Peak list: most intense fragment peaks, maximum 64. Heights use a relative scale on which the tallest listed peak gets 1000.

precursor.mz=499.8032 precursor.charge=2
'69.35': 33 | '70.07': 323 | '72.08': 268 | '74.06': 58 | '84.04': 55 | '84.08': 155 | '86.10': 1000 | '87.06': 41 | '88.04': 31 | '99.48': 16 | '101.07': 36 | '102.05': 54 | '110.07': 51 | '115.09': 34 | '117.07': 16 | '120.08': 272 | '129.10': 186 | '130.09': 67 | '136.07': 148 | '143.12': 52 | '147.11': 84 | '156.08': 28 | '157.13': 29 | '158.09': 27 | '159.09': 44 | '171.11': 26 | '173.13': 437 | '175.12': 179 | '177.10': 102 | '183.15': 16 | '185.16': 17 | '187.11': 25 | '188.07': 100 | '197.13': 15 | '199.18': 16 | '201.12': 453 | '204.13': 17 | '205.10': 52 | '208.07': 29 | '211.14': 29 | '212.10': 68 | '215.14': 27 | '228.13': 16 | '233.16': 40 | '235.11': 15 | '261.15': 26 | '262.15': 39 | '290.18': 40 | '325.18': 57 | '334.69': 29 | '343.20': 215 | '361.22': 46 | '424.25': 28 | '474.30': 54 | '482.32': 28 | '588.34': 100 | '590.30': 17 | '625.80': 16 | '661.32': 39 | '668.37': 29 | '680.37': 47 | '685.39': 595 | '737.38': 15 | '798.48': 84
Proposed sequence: SLLPNLVSR
Match confidence: almost certain, 99%
Other possibilities: nothing close
Mods: none
Chemical formula: C44H79N13O13
Calculated mass: 997.5920 Da
Precursor mass error: -0.2 ppm
Intensity explained: 66%
Backbone bonds with an ion: 7 of 8
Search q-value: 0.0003
Order not fixed by the main ion series: S1-L2
Interpreted peaks:
175.12	y1
262.15	y2
361.22	y3
474.30	y4
588.34	y5
685.39	y6
343.20	y6++
798.48	y7
201.12	b2
158.09	y1-NH3
668.37	y6-NH3
334.69	y6-NH3++
173.13	a2
183.15	LP-CO internal
187.11	VS internal
211.14	LP internal
212.10	PN internal
228.13	NL internal
325.18	LPN internal
424.25	PNLV internal
70.07	imm(P)
72.08	imm(V)
86.10	imm(L/I)
87.06	imm(N)

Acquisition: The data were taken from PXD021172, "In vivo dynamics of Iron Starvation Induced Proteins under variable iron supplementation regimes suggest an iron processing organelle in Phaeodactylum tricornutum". Sample from Phaeodactylum tricornutum. Recorded for this sample: material: cells. Protease for the digest: trypsin. Instrument: Q Exactive Plus.